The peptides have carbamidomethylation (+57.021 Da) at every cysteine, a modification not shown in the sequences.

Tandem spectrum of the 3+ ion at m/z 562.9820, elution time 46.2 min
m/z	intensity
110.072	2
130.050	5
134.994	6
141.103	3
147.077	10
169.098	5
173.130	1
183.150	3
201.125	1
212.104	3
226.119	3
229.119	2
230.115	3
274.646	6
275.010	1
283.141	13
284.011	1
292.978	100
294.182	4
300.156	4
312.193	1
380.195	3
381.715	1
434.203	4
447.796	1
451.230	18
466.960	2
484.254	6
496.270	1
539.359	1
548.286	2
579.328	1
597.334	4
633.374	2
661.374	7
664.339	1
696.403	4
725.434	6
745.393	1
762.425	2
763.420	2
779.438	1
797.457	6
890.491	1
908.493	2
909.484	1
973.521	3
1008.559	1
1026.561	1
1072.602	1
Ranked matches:
1. PANPAPITQTVIHTVQ [very high, 99%]
Calculated mass: 1685.9101 Da
Precursor error: +8.3 ppm
Matched intensity: 46%
Bond coverage: 12 of 15
Measured neutral mass: 1685.924 Da
Order not shown by the fragments: P1-A2, H13-V15
Annotated peaks:
147.08,y_1+
484.25,y_4+
597.33,y_5+
696.40,y_6+
797.46,y_7+
1026.56,y_9+
169.10,b_2+
283.14,b_3+
380.20,b_4+
451.23,b_5+
548.29,b_6+
661.37,b_7+
762.43,b_8+
130.05,y_1-NH3+
229.12,y_2-NH3+
579.33,y_5-H2O+
779.44,y_7-H2O+
908.49,y_8-NH3+
1008.56,y_9-H2O+
434.20,b_5-NH3+
745.39,b_8-NH3+
973.52,b_10-H2O+
141.10,a_2+
633.37,a_7+
173.13,internal TV-CO
201.13,internal TV
212.10,internal NP
230.12,internal TQ
294.18,internal PIT-H2O
312.19,internal PIT
110.07,Imm-H

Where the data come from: The sample material stems from Homo sapiens. Fragmentation method: HCD.